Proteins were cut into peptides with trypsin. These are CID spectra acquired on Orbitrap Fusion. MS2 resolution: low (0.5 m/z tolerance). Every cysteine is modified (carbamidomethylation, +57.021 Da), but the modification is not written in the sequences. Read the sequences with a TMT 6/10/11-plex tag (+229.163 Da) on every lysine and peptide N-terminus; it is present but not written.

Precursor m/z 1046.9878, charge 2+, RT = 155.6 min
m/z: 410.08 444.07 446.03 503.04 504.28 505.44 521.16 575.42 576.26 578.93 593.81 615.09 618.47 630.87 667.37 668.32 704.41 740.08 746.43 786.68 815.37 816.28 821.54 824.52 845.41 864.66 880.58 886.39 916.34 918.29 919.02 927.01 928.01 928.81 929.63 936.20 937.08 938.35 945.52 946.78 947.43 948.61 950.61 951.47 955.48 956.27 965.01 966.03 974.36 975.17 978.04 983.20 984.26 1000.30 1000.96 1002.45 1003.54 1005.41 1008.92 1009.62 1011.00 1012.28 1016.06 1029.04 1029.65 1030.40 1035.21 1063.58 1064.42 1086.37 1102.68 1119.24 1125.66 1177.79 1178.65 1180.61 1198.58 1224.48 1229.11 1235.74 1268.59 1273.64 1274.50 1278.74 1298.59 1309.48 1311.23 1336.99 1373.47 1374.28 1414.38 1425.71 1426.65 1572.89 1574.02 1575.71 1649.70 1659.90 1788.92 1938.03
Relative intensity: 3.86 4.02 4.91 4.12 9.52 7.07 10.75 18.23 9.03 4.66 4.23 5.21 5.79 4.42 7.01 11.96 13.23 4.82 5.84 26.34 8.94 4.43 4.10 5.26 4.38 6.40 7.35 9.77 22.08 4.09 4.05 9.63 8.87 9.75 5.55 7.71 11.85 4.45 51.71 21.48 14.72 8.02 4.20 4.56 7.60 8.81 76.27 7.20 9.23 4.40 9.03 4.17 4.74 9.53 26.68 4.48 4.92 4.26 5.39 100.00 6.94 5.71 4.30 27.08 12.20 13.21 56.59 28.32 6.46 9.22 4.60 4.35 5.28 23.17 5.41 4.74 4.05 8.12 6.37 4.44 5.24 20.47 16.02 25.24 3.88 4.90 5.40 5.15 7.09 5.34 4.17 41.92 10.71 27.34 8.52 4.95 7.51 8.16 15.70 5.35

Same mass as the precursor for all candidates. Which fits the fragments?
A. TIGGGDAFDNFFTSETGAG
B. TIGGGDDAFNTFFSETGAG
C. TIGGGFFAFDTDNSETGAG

Answer: B

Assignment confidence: 0.99
Assignments:
y6-NH3 504.28
y6 521.16
y7 668.32
y8 815.37
y8 iso1 816.28
b7 845.41
y9 or b8 916.34
y10 1030.40
b9 1063.58
b9 iso1 1064.42
b10 or y11 1177.79
b11 1278.74
b12 1425.71
b12 iso1 1426.65
b13 1572.89
b13 iso1 1574.02
y16-NH3 1575.71
y17 1649.70
b14 1659.90
b15 1788.92